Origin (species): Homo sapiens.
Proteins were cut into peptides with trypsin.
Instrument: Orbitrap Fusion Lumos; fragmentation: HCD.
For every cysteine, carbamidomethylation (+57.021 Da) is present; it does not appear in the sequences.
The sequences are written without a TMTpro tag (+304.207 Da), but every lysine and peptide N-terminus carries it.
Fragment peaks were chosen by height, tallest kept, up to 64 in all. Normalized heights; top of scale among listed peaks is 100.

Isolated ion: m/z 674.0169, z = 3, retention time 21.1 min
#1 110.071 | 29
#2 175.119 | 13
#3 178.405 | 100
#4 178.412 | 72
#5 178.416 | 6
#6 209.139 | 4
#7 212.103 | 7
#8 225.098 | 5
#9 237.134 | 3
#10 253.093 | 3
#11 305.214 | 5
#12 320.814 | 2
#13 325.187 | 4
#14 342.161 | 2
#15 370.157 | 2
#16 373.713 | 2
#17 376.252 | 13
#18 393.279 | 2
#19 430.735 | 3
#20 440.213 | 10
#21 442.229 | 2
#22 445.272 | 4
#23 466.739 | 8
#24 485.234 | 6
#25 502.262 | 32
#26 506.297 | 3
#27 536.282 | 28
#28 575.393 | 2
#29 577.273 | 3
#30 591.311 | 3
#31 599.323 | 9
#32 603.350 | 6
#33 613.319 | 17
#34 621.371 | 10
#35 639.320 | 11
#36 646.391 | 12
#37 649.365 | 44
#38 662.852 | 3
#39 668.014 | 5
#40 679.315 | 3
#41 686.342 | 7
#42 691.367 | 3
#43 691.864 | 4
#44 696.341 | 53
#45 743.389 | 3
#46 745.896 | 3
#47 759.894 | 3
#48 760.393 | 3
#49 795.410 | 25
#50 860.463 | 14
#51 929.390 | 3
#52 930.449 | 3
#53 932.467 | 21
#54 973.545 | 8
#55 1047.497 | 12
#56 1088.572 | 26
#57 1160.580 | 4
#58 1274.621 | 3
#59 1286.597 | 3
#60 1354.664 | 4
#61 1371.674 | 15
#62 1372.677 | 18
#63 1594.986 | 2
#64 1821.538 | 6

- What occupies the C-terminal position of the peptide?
  That is arginine (R).

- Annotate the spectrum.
  175.12 [y1]; 502.26 [y4]; 639.32 [y5]; 696.34 [y6]; 795.41 [y7]; 932.47 [y8]; 466.74 [y8++]; 1047.50 [y9]; 1160.58 [y10]; 1274.62 [y11]; 1371.67 [y12]; 686.34 [y12++]; 376.25 [b1]; 536.28 [b2]; 649.37 [b3]; 860.46 [b5]; 973.55 [b6]; 1088.57 [b7]; 613.32 [b8++]; 662.85 [b9++]; 691.37 [b10++]; 759.89 [b11++]; 485.23 [y4-NH3]; 679.32 [y6-NH3]; 621.37 [a3]; 668.01 [p-H2O+++]; 209.14 [internal-HV-CO]; 212.10 [internal-PN]; 225.10 [internal-DH-CO]; 237.13 [internal-HV]; 253.09 [internal-DH]; 325.19 [internal-LPN]; 440.21 [internal-PNLD]; 577.27 [internal-PNLDH]; 110.07 [imm(H)]; 305.21 [cleaved tag]; 691.86 [b10++ 13C]; 760.39 [b11++ 13C]; 1372.68 [y12 13C]

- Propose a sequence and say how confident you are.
  ACLPNLDHVGHPTER
Reliability: 0.99

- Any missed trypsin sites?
  None were missed.